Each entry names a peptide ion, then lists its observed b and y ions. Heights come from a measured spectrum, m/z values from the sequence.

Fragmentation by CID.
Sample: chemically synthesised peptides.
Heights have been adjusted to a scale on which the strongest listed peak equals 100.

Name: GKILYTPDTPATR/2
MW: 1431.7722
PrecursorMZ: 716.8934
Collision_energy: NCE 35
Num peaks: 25
299.208 9 b3
330.669 7 y6++
379.196 2 y7++
387.231 1 b7++
412.292 20 b4
429.719 2 y8++
444.257 8 y4
444.745 3 b8++
495.269 2 b9++
545.304 43 y5
567.793 2 y10++
575.355 33 b5
624.335 4 y11++
629.838 2 b12++
660.331 5 y6
676.403 44 b6
688.383 9 y12++
757.384 100 y7
858.432 83 y8
888.483 22 b8
989.530 6 b9
1021.495 74 y9
1134.579 38 y10
1247.663 14 y11
1258.668 3 b12

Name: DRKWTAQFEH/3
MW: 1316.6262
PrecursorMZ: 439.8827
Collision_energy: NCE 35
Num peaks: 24
156.077 95 y1
200.619 14 b3++
272.135 27 b2
280.627 9 y4++
285.119 41 y2
293.658 55 b4++
316.145 9 y5++
344.182 36 b5++
366.669 23 y6++
379.701 41 b6++
400.230 50 b3
432.188 55 y3
459.709 14 y7++
517.264 27 b8++
523.756 9 y8++
560.246 77 y4
581.786 91 b9++
586.310 77 b4
601.807 14 y9++
631.283 100 y5
687.357 9 b5
732.331 36 y6
758.394 14 b6
886.453 9 b7

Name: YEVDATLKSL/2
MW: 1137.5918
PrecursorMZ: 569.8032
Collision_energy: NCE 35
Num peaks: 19
219.134 22 y2
293.113 62 b2
347.229 14 y3
392.182 13 b3
423.750 4 y8++
460.313 13 y4
488.271 2 y9++
504.256 27 b9++
507.209 10 b4
561.361 32 y5
578.246 3 b5
632.398 18 y6
679.293 10 b6
747.425 46 y7
792.377 28 b7
846.493 100 y8
920.472 35 b8
975.536 5 y9
1007.504 14 b9

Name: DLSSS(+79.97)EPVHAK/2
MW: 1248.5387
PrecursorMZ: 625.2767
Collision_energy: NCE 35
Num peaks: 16
218.150 3 y2
229.118 7 b2
316.150 6 b3
355.209 5 y3
454.277 5 y4
511.221 21 y9++
516.705 2 b9++
551.330 20 y5
552.224 6 b10++
567.763 100 y10++
680.373 4 y6
847.371 3 y7
934.403 4 y8
1021.435 6 y9
1032.403 4 b9
1103.441 3 b10

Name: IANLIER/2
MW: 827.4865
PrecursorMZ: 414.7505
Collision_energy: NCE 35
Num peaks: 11
175.119 16 y1
185.128 32 b2
299.171 21 b3
304.162 16 y2
322.690 7 y5++
358.208 3 y6++
525.340 7 b5
530.330 20 y4
644.373 100 y5
654.382 3 b6
715.410 22 y6

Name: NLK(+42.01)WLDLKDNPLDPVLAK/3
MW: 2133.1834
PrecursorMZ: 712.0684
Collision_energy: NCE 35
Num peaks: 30
228.134 2 b2
331.234 1 y3
398.240 26 b3
426.763 19 y8++
483.785 2 y9++
527.355 24 y5
584.319 10 b4
584.822 5 b9++
605.346 8 y11++
641.843 6 b10++
642.382 20 y6
661.888 9 y12++
690.370 7 b11++
697.403 11 b5
719.401 3 y13++
746.912 3 b12++
755.466 5 y7
775.943 15 y14++
804.425 9 b13++
812.430 5 b6
852.519 20 y8
868.983 100 y15++
925.514 7 b7
954.035 62 y16++
959.028 1 b16++
966.562 3 y9
994.546 3 b17++
1081.589 3 y10
1168.636 2 b9
1282.679 4 b10

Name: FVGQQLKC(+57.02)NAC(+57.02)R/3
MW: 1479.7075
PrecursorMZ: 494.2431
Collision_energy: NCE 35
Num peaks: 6
247.144 6 b2
404.681 2 y6++
461.223 3 y7++
525.253 2 y8++
617.793 100 y10++
667.327 6 y11++

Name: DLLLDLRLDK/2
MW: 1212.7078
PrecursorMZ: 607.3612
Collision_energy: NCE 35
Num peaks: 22
229.118 48 b2
262.140 4 y2
322.708 5 y5++
342.202 50 b3
375.224 7 y3
380.222 4 y6++
436.764 22 y7++
455.286 11 b4
476.795 4 b8++
493.306 77 y8++
531.325 16 y4
534.308 9 b9++
549.848 100 y9++
570.313 22 b5
644.409 81 y5
683.397 2 b6
759.436 96 y6
839.499 21 b7
872.520 96 y7
952.583 14 b8
985.604 31 y8
1067.609 39 b9

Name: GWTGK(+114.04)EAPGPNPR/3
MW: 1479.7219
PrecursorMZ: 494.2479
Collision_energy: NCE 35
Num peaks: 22
242.137 7 y4++
244.108 17 b2
272.172 2 y2
319.174 96 y6++
345.156 8 b3
354.693 15 y7++
402.177 2 b4
419.214 3 y8++
422.701 33 b7++
471.227 5 b8++
483.267 25 y4
499.738 3 b9++
540.289 15 y5
568.794 30 y10++
605.286 8 b11++
619.318 100 y11++
637.342 60 y6
644.315 3 b5
653.812 2 b12++
708.379 1 y7
773.358 2 b6
844.395 15 b7